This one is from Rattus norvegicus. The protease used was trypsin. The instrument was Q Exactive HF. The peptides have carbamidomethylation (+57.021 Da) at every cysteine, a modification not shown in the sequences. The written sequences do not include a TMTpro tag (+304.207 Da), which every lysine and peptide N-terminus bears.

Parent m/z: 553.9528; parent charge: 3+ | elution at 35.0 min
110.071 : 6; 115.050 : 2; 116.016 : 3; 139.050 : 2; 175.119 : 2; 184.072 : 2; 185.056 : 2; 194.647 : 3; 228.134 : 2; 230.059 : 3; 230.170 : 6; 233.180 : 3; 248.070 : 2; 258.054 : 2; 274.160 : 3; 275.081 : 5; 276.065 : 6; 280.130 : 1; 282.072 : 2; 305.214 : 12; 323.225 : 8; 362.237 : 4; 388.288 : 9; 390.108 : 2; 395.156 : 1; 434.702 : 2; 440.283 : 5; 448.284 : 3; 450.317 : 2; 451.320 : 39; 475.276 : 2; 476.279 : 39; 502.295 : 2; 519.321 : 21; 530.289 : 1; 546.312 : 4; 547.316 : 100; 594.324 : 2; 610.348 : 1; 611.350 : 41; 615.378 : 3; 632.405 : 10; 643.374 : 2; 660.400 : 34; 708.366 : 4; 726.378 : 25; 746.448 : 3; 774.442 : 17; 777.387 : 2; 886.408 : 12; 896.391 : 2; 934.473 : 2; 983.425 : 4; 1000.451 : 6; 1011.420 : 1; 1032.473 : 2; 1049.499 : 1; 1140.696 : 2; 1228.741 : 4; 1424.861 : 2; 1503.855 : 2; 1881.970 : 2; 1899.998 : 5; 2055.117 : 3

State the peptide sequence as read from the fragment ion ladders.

For precursor m/z 553.9528 and charge 3+: neutral mass 1658.837 Da.

In the y series, reading runs from the C-terminus and begins at water plus a proton (19.018):
y1 451.320: +432.302 = K(+304.21)
y2 611.350: +160.030 = C(+57.02)
y3 726.378: +115.028 = D
y4 886.408: +160.030 = C(+57.02)
y5 1000.451: +114.043 = N
From the last y ion to the whole peptide (MH+): 659.39 = an unresolved gap

The b series is read from the N-terminus and starts from a proton (1.007):
b1 362.237: +361.230 = G with the terminal +304.21
b2 476.279: +114.042 = N
b3 547.316: +71.037 = A
b4 660.400: +113.084 = L/I
b5 774.442: +114.042 = N
b6 934.473: +160.031 = C(+57.02)
b7 1049.499: +115.026 = D
Subtracting water and the last b ion from MH+: 592.33 = a gap, perhaps C(+57.02) + K(+304.21)

Record: peptide GNALNCDCK, matched; mass 1658.837 Da, calculated. Telling L from I takes more than these masses.

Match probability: 99%
Annotated peaks:
228.134  int. LN
248.070  int. CD-CO
275.081  int. NC
276.065  int. CD
305.214  cleaved tag
362.237  b1
390.108  int. NCD
434.702  y4-H2O++
448.284  a2
451.320  y1
476.279  b2
519.321  a3
530.289  b3-NH3
547.316  b3
594.324  y2-NH3
611.350  y2
632.405  a4
643.374  b4-NH3
660.400  b4
708.366  y3-H2O
726.378  y3
746.448  a5
774.442  b5
886.408  y4
934.473  b6
983.425  y5-NH3
1000.451  y5
1032.473  b7-NH3
1049.499  b7